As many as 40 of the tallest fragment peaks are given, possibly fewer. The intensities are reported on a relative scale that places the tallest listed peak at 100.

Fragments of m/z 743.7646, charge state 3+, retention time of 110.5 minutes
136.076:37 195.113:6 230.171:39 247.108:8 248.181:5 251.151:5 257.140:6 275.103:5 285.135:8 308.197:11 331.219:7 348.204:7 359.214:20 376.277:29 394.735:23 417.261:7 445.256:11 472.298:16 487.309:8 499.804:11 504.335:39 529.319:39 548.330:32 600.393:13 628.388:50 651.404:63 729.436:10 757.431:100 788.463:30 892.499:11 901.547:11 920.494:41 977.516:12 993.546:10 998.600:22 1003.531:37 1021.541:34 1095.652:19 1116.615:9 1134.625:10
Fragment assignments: 376.277 (y1 +K(tmt)) | 504.335 (y2 +Q) | 651.404 (y3 +F) | 788.463 (y4 +H) | 394.735 (y4^2) | 901.547 (y5 +L) | 998.600 (y6 +P) | 499.804 (y6^2) | 1095.652 (y7 +P) | 548.330 (y7^2) | 359.214 (b1 +(tmt)-E) | 472.298 (b2 +L) | 529.319 (b3 +G) | 628.388 (b4 +V) | 757.431 (b5 +E) | 920.494 (b6 +Y) | 1021.541 (b7 +T) | 1134.625 (b8 +L) | 487.309 (y2-NH3) | 1003.531 (b7-H2O) | 1116.615 (b8-H2O) | 331.219 (a1) | 600.393 (a4) | 729.436 (a5) | 892.499 (a6) | 993.546 (a7) | 195.113 (int. PP) | 251.151 (int. LH) | 257.140 (int. HF-CO) | 285.135 (int. HF) | 308.197 (int. LPP) | 348.204 (int. PLH) | 445.256 (int. PPLH) | 136.076 (imm Y) | 230.171 (intact tag)
Peptide candidates:
* (tmt)-ELGVEYTLPPLHFQK(tmt): 99%
Molecular formula: C100[13C]8H167N21[15N]2O27 | Bond coverage: 14 of 14 | Species: Mus musculus | Stretches of unproven order: none

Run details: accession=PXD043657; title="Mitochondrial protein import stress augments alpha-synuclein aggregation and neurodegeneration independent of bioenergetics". The sample was taken from Mus musculus. Experimental condition: material: spinal cord, Triton X-100 insoluble fraction; extract: 0.5% Triton X-100 insoluble fraction. Proteins were digested with trypsin. Instrument of acquisition: Orbitrap Fusion Lumos.